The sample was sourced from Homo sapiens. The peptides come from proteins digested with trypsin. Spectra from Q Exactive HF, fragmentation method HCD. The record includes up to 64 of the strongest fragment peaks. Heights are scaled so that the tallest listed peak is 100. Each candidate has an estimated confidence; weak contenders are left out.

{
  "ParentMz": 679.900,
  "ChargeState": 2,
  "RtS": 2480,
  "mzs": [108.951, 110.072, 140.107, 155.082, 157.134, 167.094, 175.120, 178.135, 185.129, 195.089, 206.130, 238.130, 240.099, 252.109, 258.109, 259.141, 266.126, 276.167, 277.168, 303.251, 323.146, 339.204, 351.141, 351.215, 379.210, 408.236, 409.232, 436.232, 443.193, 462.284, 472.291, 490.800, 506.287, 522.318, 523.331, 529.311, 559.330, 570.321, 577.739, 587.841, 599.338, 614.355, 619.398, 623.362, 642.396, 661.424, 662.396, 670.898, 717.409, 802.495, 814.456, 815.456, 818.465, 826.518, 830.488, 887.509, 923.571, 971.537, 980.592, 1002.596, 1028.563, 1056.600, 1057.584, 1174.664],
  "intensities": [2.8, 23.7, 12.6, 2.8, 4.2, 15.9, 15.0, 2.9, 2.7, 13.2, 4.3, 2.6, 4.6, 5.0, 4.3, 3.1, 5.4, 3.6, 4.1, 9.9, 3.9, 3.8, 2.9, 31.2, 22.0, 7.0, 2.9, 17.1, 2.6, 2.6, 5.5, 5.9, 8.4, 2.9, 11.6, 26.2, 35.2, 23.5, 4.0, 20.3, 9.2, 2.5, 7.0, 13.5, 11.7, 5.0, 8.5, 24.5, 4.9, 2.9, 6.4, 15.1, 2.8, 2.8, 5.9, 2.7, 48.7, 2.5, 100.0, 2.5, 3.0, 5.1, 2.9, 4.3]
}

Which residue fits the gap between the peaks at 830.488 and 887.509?
The gap is 57.021, which matches glycine (G), residue mass 57.021.

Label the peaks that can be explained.
y1 (175.120); y2 (276.167); y4 (472.291); y5 (529.311); y6 (642.396); y7 (826.518); y8 (923.571); y9 (980.592); y9++ (490.800); y10++ (559.330); y11 (1174.664); y11++ (587.841); y12++ (623.362); b2 (185.129); b4 (379.210); b5 (436.232); b7 (717.409); b8 (830.488); b9 (887.509); y2-NH3 (259.141); y12-H2O++ (614.355); a2 (157.134); a4 (351.215); a5 (408.236); a8 (802.495); precursor-H2O++ (670.898); int. GP (155.082); int. GH-CO (167.094); int. GH (195.089); int. GHG (252.109); int. AGH (266.126); int. AGHG (323.146); int. GPK(+56.03) (339.204); immonium H (110.072)

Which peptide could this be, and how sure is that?
LAGHGPK(+56.03)LGPVTR
Match probability: 90%

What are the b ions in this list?
b2, b4, b5, b7, b8 and b9.

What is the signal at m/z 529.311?
m/z 529.311 = y5; the last 5 residues (GPVTR), charge 1+.